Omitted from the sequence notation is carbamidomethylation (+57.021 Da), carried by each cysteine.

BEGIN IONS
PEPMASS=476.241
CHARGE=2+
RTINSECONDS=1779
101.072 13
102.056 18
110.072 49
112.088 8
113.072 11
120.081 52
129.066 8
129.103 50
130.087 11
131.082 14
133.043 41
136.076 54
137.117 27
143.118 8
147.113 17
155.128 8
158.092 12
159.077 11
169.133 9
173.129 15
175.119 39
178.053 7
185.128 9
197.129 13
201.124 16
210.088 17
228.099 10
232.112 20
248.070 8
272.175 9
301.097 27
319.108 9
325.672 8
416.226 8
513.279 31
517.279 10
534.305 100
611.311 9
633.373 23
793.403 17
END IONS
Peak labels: 534.305: y4, 136.076: imm. Y, 133.043: imm. C(cam), 175.119: y1, 301.097: b3-H2O, 633.373: y5, 793.403: y6, 131.082: a2, 158.092: y1-NH3, 159.077: b2, 517.279: y4-NH3, 319.108: b3, 112.088: imm. R-NH3
ID: ASCVPVYR
Match confidence: near certain
Mods: only the fixed ones; Formula: C41H66N12O12S; Theoretical neutral mass: 950.4644 Da; Share of listed intensity explained: 44%; Backbone bonds with an ion: 4 of 7; Source protein: Sarcosine dehydrogenase, mitochondrial (SARDH, Q9UL12)

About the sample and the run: Experimental condition: organism: Homo sapiens; hepatitis C virus; strain: Huh7.5; material: cell lysate streptavidin pull-down; extract: biotinylated proteins, streptavidin enrichment, in-gel trypsin digest. Cleavage enzyme: trypsin. Measured on Q Exactive (HCD).